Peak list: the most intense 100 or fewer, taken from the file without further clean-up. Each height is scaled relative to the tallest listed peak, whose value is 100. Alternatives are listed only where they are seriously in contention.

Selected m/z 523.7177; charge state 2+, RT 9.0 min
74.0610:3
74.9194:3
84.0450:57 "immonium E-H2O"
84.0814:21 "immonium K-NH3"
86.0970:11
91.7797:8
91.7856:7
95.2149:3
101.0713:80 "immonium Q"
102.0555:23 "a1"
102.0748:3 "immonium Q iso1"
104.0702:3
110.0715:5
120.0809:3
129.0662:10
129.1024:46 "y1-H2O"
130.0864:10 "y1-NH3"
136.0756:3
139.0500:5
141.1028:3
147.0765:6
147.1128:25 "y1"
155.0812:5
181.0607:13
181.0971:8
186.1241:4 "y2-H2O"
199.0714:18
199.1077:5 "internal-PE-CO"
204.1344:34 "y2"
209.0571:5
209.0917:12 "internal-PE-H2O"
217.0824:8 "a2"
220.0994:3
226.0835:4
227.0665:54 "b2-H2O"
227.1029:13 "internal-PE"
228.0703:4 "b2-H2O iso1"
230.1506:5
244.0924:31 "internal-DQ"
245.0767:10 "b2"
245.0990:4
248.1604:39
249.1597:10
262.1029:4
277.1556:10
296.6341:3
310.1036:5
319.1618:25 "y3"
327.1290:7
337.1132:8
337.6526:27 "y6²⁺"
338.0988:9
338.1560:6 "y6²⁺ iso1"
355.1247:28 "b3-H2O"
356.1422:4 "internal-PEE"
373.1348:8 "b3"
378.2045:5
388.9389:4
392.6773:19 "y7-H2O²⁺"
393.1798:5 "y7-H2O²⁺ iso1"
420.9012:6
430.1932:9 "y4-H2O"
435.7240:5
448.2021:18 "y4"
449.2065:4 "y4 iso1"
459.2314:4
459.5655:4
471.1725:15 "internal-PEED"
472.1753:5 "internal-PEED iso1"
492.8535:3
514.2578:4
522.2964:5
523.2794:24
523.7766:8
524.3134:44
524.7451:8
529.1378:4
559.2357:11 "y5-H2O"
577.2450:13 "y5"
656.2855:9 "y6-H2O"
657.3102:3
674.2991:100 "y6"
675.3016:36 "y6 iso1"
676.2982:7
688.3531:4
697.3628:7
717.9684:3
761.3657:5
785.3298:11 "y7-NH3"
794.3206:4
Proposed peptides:
  EDQPEEDGK	almost certain
Mods: none | Elemental formula: C41H63N11O21 | Monoisotopic mass: 1045.4200 Da | Precursor error: +0.8 ppm | Explained intensity: 67% | Bond coverage: 7 of 8 | Protein: High mobility group nucleosome-binding domain-containing protein 5 (Hmgn5, Q9JL35) | Residues: 318-326 | Precursor neutral mass: 1045.421 Da

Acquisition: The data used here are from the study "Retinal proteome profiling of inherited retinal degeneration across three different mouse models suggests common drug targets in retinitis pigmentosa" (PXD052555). The sample derives from Mus musculus. Conditions of this sample: material: retina; genotype: wild type; health: healthy; time: postnatal day 38; setting: dark rearing to postnatal day 28, then cyclic light rearing for 9 days; sex: female. Proteins were subjected to digestion with trypsin. Mass spectrometer: Q Exactive. Fragmentation method: HCD.